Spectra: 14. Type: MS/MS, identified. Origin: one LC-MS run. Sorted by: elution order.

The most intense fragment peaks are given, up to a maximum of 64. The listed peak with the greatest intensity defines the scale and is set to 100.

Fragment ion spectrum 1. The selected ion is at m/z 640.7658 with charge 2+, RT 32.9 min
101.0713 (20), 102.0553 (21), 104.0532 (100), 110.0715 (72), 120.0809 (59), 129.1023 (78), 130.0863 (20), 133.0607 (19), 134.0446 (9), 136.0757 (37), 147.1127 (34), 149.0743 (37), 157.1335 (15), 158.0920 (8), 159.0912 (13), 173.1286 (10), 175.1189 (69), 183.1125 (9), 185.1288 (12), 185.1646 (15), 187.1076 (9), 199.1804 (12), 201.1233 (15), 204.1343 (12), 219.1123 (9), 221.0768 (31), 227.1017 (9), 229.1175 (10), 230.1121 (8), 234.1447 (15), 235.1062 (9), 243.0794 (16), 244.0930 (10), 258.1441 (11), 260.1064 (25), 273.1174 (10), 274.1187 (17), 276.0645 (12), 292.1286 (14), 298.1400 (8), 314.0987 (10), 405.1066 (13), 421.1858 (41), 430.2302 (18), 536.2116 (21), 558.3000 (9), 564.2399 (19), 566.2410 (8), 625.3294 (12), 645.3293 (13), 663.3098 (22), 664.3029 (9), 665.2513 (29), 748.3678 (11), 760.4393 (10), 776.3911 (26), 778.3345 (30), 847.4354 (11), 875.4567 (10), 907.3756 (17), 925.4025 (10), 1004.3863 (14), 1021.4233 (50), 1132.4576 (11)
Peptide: MQNELEDMDR
Probability: 0.99
Assigned peaks: immonium Q (101.0713) | immonium E (102.0553) | immonium M (104.0532) | y1-NH3 (158.0920) | y1 (175.1189) | b2-NH3 (243.0794) | b2 (260.1064) | y2-NH3 (273.1174) | y3 (421.1858) | y4 (536.2116) | y9-H2O++ (566.2410) | y5 (665.2513) | y6 (778.3345) | y7 (907.3756) | y8-NH3 (1004.3863) | y8 (1021.4233) | y9-NH3 (1132.4576)

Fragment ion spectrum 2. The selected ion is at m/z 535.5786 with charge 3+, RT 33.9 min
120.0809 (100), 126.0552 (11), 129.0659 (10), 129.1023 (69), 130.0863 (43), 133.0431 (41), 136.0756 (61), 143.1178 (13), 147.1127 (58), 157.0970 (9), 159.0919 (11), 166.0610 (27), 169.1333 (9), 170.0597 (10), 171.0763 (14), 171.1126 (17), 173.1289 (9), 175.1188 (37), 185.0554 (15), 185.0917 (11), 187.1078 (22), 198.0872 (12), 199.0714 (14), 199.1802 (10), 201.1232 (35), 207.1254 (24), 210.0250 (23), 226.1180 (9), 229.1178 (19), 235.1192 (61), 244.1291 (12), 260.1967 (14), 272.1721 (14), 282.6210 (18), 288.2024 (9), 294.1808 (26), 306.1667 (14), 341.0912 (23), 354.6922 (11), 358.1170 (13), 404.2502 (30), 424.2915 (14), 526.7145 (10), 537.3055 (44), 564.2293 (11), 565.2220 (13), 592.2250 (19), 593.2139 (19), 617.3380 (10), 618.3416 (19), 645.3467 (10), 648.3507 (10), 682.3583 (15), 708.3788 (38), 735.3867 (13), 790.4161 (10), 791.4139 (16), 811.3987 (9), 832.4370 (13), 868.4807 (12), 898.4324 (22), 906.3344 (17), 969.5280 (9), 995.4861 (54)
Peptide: QSC(cam)PHPSEFMGSIK
Probability: 0.99
Assigned peaks: immonium F (120.0809) | y1-H2O (129.1023) | y1-NH3 (130.0863) | immonium C(cam) (133.0431) | y1 (147.1127) | b2-H2O (198.0872) | b2-NH3 (199.0714) | y2 (260.1967) | b3-H2O (358.1170) | y4 (404.2502) | b9-H2O++ (526.7145) | b5-H2O (592.2250) | b5-NH3 (593.2139) | y6 (682.3583) | y7 (811.3987) | y8 (898.4324) | b8-NH3 (906.3344) | y9 (995.4861)

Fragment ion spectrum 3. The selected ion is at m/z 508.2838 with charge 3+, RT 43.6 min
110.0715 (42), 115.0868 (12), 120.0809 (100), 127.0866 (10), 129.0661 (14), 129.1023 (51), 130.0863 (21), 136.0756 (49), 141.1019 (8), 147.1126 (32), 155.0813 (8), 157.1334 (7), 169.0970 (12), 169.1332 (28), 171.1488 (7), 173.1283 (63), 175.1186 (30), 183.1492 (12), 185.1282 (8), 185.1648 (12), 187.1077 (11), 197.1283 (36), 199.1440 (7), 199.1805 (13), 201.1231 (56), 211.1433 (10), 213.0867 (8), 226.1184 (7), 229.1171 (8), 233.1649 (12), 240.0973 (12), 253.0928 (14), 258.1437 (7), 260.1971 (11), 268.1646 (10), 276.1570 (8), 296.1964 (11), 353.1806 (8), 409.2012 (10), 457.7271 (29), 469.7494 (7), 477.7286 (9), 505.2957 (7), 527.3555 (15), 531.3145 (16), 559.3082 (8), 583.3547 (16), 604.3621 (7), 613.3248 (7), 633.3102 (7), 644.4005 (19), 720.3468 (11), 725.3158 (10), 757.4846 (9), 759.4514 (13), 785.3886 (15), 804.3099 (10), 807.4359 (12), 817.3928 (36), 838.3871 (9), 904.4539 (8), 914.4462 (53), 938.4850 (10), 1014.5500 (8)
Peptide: TVLPVVPPSSFSHR
Probability: 0.90
Assigned peaks: immonium H (110.0715) | immonium F (120.0809) | a2 (173.1283) | y1 (175.1186) | b2 (201.1231) | b3-H2O (296.1964) | y7++ (409.2012) | y8++ (457.7271) | y5 (633.3102) | y6 (720.3468) | y7 (817.3928) | y8 (914.4462)

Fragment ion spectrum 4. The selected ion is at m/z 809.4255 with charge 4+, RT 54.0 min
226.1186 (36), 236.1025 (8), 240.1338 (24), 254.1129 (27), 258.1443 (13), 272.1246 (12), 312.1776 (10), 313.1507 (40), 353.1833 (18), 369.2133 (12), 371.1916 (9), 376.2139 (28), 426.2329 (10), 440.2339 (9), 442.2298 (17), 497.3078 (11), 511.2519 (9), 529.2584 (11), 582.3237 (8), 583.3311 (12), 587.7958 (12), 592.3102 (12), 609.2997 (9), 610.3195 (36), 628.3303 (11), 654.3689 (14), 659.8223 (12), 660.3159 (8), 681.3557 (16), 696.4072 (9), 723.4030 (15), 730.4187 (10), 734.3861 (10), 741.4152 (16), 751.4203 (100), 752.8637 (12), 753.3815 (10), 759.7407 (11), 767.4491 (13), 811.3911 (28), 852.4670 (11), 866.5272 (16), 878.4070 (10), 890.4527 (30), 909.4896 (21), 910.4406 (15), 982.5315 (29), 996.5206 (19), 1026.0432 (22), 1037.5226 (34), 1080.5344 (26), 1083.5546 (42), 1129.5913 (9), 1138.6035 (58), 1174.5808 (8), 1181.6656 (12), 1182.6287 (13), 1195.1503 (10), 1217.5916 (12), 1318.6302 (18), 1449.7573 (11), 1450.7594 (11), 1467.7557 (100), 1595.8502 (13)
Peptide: SMPSSVASVLPQSPSLAKPSTVSSGTPTLQHR
Probability: 0.90
Assigned peaks: int(PQ) (226.1186) | int(SVA-H2O) (240.1338) | int(PSS-H2O) (254.1129) | int(SVA) (258.1443) | int(PSS) (272.1246) | y2 (312.1776) | int(PQS) (313.1507) | int(PSLA) (369.2133) | int(PSSV) (371.1916) | y6++ (376.2139) | int(LPQS) (426.2329) | y3 (440.2339) | int(PSSVA) (442.2298) | int(PSLAK) (497.3078) | int(PSSVAS) (529.2584) | int(PQSPSL) (610.3195) | y5 (654.3689) | y14++ (734.3861) | y6 (751.4203) | y7 (852.4670) | y8 (909.4896) | y19++ (982.5315) | y9 (996.5206) | y20++ (1026.0432) | y10 (1083.5546) | y22-H2O++ (1129.5913) | y22++ (1138.6035) | y11 (1182.6287) | y23++ (1195.1503) | y14-H2O (1449.7573) | y14-H2O 13C (1450.7594) | y14 (1467.7557) | y15 (1595.8502)

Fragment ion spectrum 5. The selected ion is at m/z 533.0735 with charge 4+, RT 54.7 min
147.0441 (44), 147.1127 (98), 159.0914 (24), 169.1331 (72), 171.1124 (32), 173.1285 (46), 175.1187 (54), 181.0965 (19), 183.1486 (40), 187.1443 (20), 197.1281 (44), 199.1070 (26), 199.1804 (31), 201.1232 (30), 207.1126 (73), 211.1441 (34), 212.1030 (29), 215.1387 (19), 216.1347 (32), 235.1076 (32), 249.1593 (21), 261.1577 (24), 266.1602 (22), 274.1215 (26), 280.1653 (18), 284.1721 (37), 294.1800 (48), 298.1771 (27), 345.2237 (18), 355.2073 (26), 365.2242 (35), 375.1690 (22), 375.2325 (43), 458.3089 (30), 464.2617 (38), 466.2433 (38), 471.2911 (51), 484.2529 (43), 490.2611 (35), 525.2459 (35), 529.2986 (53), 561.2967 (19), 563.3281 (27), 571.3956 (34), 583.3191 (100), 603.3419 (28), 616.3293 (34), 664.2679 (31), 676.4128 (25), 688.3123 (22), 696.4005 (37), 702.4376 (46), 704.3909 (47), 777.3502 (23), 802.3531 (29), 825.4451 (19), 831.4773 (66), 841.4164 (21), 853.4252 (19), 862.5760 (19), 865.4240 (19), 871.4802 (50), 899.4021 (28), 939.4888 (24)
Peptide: SKPTVLKPIILNEIVEAHK
Probability: 0.99
Assigned peaks: y1 (147.1127) | b2-NH3 (199.1070) | b2 (216.1347) | y2-H2O (266.1602) | int(PTV-H2O) (280.1653) | y2 (284.1721) | int(PTV) (298.1771) | y3 (355.2073) | y4-H2O (466.2433) | y4 (484.2529) | y5 (583.3191) | y6 (696.4005) | y7 (825.4451) | y8 (939.4888)

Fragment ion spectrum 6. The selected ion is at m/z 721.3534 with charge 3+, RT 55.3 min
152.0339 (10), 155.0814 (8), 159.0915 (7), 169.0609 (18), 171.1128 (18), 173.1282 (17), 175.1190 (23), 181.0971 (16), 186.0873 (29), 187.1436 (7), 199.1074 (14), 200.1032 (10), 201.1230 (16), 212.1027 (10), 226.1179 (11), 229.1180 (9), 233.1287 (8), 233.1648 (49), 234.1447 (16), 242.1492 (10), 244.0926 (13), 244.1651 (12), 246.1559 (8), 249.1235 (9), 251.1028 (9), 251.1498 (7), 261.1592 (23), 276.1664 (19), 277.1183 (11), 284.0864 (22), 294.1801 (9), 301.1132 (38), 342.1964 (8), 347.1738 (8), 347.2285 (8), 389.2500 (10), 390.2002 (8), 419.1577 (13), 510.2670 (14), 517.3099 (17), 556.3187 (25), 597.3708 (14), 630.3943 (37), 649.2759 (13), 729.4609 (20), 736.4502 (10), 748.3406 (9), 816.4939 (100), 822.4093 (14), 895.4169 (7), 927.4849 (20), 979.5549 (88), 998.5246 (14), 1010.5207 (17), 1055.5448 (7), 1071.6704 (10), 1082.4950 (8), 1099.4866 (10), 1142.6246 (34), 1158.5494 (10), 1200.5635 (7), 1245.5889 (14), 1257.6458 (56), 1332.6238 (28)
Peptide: LFEEPTLSSC(cam)AGSADHLLSK
Probability: 0.99
Assigned peaks: a2 (233.1648) | y2 (234.1447) | b2 (261.1592) | y3 (347.2285) | b3 (390.2002) | y5 (597.3708) | y16++ (822.4093) | y9 (927.4849) | y10 (998.5246) | y11 (1158.5494) | y12 (1245.5889) | y13 (1332.6238)

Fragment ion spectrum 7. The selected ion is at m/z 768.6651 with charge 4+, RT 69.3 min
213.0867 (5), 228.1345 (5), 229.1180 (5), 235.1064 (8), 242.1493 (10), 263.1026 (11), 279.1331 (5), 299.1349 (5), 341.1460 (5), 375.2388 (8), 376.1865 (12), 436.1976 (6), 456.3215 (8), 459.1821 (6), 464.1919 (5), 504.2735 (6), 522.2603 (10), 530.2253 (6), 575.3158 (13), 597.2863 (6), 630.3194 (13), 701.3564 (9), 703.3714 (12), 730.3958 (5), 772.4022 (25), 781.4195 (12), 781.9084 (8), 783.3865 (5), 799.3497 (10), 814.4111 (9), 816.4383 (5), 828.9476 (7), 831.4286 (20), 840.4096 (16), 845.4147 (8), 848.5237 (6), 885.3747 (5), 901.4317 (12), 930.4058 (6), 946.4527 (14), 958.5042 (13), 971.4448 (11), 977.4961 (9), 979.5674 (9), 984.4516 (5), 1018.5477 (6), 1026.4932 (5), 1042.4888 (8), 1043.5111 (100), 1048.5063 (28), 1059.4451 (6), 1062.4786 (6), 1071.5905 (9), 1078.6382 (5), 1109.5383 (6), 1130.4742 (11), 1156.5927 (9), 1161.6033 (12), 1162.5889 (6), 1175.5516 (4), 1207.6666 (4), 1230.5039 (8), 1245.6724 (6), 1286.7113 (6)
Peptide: KQYIDKEIQVSQTILQLPDQQAESLR
Probability: 0.90
Assigned peaks: int(PD) (213.0867) | int(QV) (228.1345) | int(ID) (229.1180) | int(IQ) (242.1493) | int(PDQ) (341.1460) | y3 (375.2388) | y4 (504.2735) | y9++ (522.2603) | y5 (575.3158) | b5-H2O (630.3194) | y6 (703.3714) | b13-H2O++ (772.4022) | b13++ (781.4195) | y7-NH3 (814.4111) | b14-H2O++ (828.9476) | y7 (831.4286) | y8 (946.4527) | b8 (1018.5477) | y9-NH3 (1026.4932) | y9 (1043.5111) | y10 (1156.5927) | b10 (1245.6724)

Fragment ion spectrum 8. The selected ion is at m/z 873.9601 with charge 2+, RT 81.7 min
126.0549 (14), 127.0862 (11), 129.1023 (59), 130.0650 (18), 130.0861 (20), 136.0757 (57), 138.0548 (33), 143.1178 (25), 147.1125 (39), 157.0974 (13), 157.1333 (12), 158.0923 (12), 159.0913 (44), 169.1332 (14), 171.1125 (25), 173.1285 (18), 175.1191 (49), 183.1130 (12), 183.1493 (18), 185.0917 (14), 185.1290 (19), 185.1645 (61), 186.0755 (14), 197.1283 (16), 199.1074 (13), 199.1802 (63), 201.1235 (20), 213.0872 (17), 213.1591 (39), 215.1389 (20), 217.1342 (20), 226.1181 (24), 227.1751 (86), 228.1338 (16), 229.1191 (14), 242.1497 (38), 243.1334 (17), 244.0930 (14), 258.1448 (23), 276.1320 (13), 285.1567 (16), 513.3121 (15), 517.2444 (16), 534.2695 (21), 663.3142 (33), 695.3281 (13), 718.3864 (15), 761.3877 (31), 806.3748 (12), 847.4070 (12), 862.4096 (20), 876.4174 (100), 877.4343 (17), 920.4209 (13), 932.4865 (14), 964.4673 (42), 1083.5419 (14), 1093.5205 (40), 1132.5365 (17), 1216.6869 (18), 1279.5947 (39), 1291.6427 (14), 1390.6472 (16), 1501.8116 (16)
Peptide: LILQWESTIEQMQK
Probability: 0.99
Assigned peaks: y1-H2O (129.1023) | y1-NH3 (130.0861) | y1 (147.1125) | immonium W (159.0913) | a2 (199.1802) | b2 (227.1751) | y2-NH3 (258.1448) | y4-NH3 (517.2444) | y4 (534.2695) | y5 (663.3142) | y11-H2O++ (695.3281) | y7 (877.4343) | y8 (964.4673) | y9 (1093.5205) | y10 (1279.5947)

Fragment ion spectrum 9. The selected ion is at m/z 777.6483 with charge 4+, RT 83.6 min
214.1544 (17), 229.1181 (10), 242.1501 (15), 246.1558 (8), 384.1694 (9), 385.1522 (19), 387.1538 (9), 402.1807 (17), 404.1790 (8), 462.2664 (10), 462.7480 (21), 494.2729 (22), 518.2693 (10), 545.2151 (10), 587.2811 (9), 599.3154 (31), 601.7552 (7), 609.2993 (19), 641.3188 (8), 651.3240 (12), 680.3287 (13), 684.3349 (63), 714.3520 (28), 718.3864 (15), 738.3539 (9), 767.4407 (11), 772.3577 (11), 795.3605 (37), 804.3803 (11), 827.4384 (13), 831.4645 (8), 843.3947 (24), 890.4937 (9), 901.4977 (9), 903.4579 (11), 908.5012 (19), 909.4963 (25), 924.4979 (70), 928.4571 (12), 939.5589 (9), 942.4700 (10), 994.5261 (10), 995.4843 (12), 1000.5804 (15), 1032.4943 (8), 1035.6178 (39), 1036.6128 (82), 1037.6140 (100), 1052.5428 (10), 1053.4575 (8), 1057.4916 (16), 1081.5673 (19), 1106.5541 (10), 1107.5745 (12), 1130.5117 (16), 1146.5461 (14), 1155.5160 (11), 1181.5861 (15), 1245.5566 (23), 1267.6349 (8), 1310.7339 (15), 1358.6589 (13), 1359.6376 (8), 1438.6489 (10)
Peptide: VIPPVFGADPFSDKLDEVEQPLDHSSLR
Probability: 0.90
Assigned peaks: y4 (462.2664) | y8++ (462.7480) | y9-NH3++ (518.2693) | y5 (599.3154) | y6 (714.3520) | y7 (827.4384) | y8 (924.4979) | y9 (1052.5428) | y19++ (1106.5541) | y10 (1181.5861) | b25-NH3++ (1358.6589)

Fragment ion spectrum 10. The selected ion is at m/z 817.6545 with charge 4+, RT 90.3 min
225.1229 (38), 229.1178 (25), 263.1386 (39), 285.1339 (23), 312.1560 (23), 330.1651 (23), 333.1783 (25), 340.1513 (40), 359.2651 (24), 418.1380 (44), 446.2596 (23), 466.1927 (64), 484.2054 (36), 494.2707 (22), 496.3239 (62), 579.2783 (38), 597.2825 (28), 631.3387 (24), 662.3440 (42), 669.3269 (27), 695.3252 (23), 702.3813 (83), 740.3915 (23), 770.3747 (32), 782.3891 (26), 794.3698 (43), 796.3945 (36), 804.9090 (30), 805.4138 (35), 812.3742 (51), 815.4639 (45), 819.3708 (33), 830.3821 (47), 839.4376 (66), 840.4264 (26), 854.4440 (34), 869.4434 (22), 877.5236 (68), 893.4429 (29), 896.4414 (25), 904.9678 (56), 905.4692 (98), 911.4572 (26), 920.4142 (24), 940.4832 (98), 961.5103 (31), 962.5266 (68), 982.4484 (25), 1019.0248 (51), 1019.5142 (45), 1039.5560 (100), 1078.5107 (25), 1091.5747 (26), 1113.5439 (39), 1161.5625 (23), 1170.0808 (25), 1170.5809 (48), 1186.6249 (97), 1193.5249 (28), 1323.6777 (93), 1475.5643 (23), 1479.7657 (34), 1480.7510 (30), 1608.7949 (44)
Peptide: ELDGSLSGAVNGMDITVEGVHFVTGGNDHLVK
Probability: 0.90
Assigned peaks: b2-H2O (225.1229) | int(LD) (229.1178) | int(HF) (285.1339) | a3 (330.1651) | b3-H2O (340.1513) | y3 (359.2651) | int(NGMD) (418.1380) | b5-H2O (484.2054) | y4 (496.3239) | b6-H2O (597.2825) | y12++ (662.3440) | y14++ (740.3915) | y15-NH3++ (796.3945) | y15++ (804.9090) | y15++ 13C (805.4138) | b9-H2O (812.3742) | b9 (830.3821) | y8 (839.4376) | y16++ (854.4440) | y17++ (904.9678) | y17++ 13C (905.4692) | y9 (940.4832) | y18++ (961.5103) | y19++ (1019.0248) | y10 (1039.5560) | y22-NH3++ (1161.5625) | y22++ (1170.0808) | y22++ 13C (1170.5809) | y11 (1186.6249) | y12 (1323.6777) | y14 (1479.7657)
Looks chimeric with: QC(cam)WSLEHC(cam)NFEFIANALGEK [z=3] - y3 (333.1783) | y4 (446.2596) | y6 (631.3387) | y7 (702.3813) | y8 (815.4639) | y9 (962.5266) | y10 (1091.5747)

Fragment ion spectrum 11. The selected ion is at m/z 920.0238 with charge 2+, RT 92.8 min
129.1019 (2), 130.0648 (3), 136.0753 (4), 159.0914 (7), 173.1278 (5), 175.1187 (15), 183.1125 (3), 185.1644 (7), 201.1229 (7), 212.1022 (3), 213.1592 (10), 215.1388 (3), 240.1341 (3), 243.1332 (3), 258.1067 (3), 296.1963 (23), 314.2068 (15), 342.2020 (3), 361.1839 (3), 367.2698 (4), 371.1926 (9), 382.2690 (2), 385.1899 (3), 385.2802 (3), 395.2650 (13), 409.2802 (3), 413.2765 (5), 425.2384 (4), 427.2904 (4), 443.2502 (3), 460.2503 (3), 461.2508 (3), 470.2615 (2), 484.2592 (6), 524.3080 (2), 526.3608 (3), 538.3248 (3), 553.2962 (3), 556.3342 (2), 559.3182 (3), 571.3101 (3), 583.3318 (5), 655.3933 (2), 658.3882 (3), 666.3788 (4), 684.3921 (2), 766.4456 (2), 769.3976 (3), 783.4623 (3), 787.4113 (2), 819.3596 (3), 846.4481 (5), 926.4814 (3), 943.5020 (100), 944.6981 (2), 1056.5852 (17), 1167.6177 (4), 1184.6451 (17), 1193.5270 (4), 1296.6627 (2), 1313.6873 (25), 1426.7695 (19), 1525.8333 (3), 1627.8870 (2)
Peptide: VLTVLEQIPGMVVVADR
Probability: 0.99
Assigned peaks: int(TV-CO) (173.1278) | y1 (175.1187) | int(TV-H2O) (183.1125) | a2 (185.1644) | int(TV) (201.1229) | b2 (213.1592) | int(LT) (215.1388) | int(LE) (243.1332) | int(EQ) (258.1067) | b3-H2O (296.1963) | b3 (314.2068) | int(VLE) (342.2020) | y3 (361.1839) | int(LEQ) (371.1926) | int(PGMV) (385.1899) | a4 (385.2802) | b4-H2O (395.2650) | b4 (413.2765) | int(LTVL) (427.2904) | int(TVLE) (443.2502) | y4 (460.2503) | int(VLEQ) (470.2615) | int(PGMVV) (484.2592) | b5 (526.3608) | y5 (559.3182) | y6 (658.3882) | b7 (783.4623) | y8 (846.4481) | y9-NH3 (926.4814) | y9 (943.5020) | y10 (1056.5852) | y11-NH3 (1167.6177) | y11 (1184.6451) | y12-NH3 (1296.6627) | y12 (1313.6873) | y13 (1426.7695) | y14 (1525.8333)

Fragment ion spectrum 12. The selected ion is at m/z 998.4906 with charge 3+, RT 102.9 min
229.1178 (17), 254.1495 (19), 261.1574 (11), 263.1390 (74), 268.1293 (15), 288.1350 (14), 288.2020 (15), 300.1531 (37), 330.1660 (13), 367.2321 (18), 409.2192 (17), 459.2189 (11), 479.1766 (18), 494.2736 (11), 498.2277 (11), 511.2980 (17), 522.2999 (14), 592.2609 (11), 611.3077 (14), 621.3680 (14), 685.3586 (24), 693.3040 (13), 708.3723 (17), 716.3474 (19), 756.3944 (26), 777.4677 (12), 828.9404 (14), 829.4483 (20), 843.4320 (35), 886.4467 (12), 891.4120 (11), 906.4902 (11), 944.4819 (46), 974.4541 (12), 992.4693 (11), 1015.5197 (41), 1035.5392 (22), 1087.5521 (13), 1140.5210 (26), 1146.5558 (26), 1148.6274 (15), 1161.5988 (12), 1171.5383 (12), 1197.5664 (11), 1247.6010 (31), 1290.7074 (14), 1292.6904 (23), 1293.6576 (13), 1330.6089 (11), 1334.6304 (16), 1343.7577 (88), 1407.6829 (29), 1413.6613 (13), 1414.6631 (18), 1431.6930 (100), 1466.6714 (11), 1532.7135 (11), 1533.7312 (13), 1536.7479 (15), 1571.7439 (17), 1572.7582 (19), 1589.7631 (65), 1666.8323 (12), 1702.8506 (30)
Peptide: EGIIDTFDLTWLGTPSTMATSASSHLNK
Probability: 0.99
Assigned peaks: int(ID) (229.1178) | y2 (261.1574) | int(TW) (288.1350) | b3 (300.1531) | int(IDT) (330.1660) | int(DTFD) (479.1766) | y4-NH3 (494.2736) | y4 (511.2980) | b6-H2O (611.3077) | y6 (685.3586) | y14++ (716.3474) | y7 (756.3944) | y8 (843.4320) | b8 (891.4120) | y9 (944.4819) | prec-H2O+++ (992.4693) | y10 (1015.5197) | b10-H2O (1087.5521) | y11 (1146.5558) | y12 (1247.6010) | y13 (1334.6304) | y14-H2O (1413.6613) | y14-NH3 (1414.6631) | y14 (1431.6930) | y15 (1532.7135) | y16-H2O (1571.7439) | y16-NH3 (1572.7582) | y16 (1589.7631) | y17 (1702.8506)

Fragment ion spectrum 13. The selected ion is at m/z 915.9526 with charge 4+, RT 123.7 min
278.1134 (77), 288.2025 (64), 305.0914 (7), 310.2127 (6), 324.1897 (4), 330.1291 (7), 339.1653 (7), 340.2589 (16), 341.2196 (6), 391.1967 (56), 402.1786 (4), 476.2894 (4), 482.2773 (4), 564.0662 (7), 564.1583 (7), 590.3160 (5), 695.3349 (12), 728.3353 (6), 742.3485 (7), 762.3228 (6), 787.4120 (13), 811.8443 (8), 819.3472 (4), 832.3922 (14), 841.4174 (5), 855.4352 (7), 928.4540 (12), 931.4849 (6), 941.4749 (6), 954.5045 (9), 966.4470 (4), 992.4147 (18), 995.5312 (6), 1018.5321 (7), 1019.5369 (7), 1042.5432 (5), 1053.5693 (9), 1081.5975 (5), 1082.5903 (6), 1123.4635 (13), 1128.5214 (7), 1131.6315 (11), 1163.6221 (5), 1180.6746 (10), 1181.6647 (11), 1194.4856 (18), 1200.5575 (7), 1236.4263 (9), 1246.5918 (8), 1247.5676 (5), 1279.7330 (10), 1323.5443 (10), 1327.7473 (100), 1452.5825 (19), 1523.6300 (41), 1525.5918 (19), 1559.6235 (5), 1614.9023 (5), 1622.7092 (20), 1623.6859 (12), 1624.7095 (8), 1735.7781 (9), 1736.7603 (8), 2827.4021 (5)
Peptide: LLLLTQFHDVVTGSC(cam)IQLVAEEAMC(cam)HYEDIR
Probability: 0.99
Assigned peaks: y2 (288.2025) | int(GSC(cam)) (305.0914) | int(AEE) (330.1291) | y5-H2O++ (339.1653) | b3 (340.2589) | int(QLV) (341.2196) | int(C(cam)IQ) (402.1786) | y5 (695.3349) | y12++ (762.3228) | y13++ (811.8443) | y6 (832.3922) | b17-H2O++ (954.5045) | y7 (992.4147) | b9 (1081.5975) | y8 (1123.4635) | b10 (1180.6746) | y9 (1194.4856) | b11 (1279.7330) | y10 (1323.5443) | y11 (1452.5825) | y12 (1523.6300) | y13 (1622.7092) | y14 (1735.7781)

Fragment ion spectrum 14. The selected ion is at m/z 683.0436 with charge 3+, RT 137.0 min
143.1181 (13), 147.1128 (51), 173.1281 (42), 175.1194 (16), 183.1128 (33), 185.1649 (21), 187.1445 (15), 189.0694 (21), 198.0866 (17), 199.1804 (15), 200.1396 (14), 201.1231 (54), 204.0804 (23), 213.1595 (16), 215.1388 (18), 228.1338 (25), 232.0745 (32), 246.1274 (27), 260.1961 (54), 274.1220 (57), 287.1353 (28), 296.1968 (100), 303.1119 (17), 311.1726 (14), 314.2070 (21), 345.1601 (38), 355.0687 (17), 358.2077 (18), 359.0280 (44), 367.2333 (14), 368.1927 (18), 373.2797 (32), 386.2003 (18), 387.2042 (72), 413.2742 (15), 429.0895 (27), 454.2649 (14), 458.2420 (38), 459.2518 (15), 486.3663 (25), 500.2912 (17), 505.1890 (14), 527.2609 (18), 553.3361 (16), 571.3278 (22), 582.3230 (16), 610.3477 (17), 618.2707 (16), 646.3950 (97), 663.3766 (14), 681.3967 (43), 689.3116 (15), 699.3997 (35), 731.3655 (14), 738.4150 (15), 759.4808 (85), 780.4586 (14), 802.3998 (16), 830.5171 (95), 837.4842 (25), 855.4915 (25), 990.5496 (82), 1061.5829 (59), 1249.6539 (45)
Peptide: VTIVGTGAVGMAC(cam)AIC(cam)ILLK
Probability: 0.99
Assigned peaks: y1 (147.1128) | a2 (173.1281) | b2-H2O (183.1128) | int(IV-CO) (185.1649) | y3++ (187.1445) | int(GM) (189.0694) | b2 (201.1231) | int(AC(cam)-CO) (204.0804) | int(IV) (213.1595) | int(TI) (215.1388) | int(GAV) (228.1338) | int(AC(cam)) (232.0745) | int(IC(cam)-CO) (246.1274) | y2 (260.1961) | int(IC(cam)) (274.1220) | int(GTGA) (287.1353) | b3-H2O (296.1968) | int(AC(cam)A) (303.1119) | b3 (314.2070) | int(C(cam)AI) (345.1601) | y3 (373.2797) | int(IC(cam)I) (387.2042) | b4 (413.2742) | int(AIC(cam)I) (458.2420) | y4 (486.3663) | int(IC(cam)IL) (500.2912) | int(C(cam)AIC(cam)) (505.1890) | b6-H2O (553.3361) | b7-H2O (610.3477) | y5 (646.3950) | b8-H2O (681.3967) | b8 (699.3997) | y6 (759.4808) | b9-H2O (780.4586) | y7 (830.5171) | b10-H2O (837.4842) | b10 (855.4915) | y8 (990.5496) | y9 (1061.5829) | y11 (1249.6539)

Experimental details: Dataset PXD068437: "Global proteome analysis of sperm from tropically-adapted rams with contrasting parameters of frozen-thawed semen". The sample was prepared from Ovis aries. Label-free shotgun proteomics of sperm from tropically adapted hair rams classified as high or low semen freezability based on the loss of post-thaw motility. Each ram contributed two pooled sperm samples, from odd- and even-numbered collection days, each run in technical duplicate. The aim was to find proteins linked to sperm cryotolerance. Experimental condition: strain: hair sheep. Proteolysis: trypsin. Measurements were performed with Q Exactive Plus as the instrument.